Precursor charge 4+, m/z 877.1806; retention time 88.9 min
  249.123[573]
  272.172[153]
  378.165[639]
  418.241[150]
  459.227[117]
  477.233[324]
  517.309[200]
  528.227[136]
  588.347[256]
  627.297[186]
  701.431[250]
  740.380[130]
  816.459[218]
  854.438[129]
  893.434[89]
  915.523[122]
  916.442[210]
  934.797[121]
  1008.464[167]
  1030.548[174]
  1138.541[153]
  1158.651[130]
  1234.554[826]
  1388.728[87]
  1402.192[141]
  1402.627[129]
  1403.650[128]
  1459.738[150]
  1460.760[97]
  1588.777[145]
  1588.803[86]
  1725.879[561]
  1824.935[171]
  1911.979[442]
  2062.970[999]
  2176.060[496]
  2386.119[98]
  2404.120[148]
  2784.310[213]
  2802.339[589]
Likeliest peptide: TFEVINPATEEVIC[Trioxidation]SVHEATEKDVDLAVTAAR
Confidence in the match: 85%
Formula: C149H241N39O56S
Calculated monoisotopic mass: 3504.6930 Da
Error: +0.1 ppm
Bonds covered: 19 of 31
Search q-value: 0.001
Residues the ladder does not order: T1-F2, I5-N6, P7-V12, E18-A19, T20-E21, T29-R32
Ion assignments:
| m/z | ion |
|---|---|
| 249.123 | b2 |
| 378.165 | b3 |
| 418.241 | y4 |
| 459.227 | b4-H2O |
| 477.233 | b4 |
| 517.309 | y5 |
| 528.227 | internal PATEE |
| 588.347 | y6 |
| 627.297 | internal PATEEV |
| 701.431 | y7 |
| 816.459 | y8 |
| 854.438 | b8-H2O |
| 915.523 | y9 |
| 934.797 | y26+++ |
| 1030.548 | y10 |
| 1158.651 | y11 |
| 1388.728 | y13 |
| 1588.803 | y15 |
| 1725.879 | y16 |
| 1824.935 | y17 |
| 1911.979 | y18 |
| 2062.970 | y19 |
| 2176.060 | y20 |
| 2784.310 | y26-H2O |
| 2802.339 | y26 |

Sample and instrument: The sample derives from Sordaria macrospora. Recorded for this sample: strain: R19027 (wild type); genotype: wild type; genome: PRJNA391581; material: mycelium; time: 7 days; medium: BMM liquid medium; method: trypsin digestion, pH 8. Enzyme: trypsin.